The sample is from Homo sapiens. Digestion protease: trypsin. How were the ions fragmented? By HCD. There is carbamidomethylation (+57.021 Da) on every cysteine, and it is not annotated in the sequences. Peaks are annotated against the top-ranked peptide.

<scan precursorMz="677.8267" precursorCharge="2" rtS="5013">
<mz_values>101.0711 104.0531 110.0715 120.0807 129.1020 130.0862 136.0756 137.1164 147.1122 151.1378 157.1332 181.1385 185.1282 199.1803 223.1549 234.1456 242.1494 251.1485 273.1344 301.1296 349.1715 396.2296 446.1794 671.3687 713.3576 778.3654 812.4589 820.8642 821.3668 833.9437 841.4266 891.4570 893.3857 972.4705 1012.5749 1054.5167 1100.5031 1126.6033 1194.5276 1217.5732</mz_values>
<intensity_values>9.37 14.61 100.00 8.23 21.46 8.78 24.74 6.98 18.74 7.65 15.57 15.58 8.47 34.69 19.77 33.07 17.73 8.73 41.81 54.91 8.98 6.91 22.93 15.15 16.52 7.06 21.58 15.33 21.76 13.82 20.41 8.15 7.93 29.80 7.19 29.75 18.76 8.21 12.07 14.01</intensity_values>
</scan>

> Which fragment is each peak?
147.1122 y1
234.1456 y2
349.1715 y3
778.3654 y7
891.4570 y8
1054.5167 y9
1217.5732 y10
301.1296 b2
893.3857 b7
129.1020 y1-H2O
130.0862 y1-NH3
446.1794 b3-H2O
273.1344 a2
242.1494 internal LQ
101.0711 immonium Q
104.0531 immonium M
110.0715 immonium H
136.0756 immonium Y

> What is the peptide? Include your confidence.
HYYLQGMIDSK
Confidence: very high
Alternatives: n/a

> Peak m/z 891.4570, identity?
The ion y8 accounts for m/z 891.4570: the last 8 residues (LQGMIDSK), charge 1+.

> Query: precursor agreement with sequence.
The calculated m/z comes out at 677.8266, for an error of +0.1 ppm.

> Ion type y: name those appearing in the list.
y1, y2, y3, y7, y8, y9 and y10.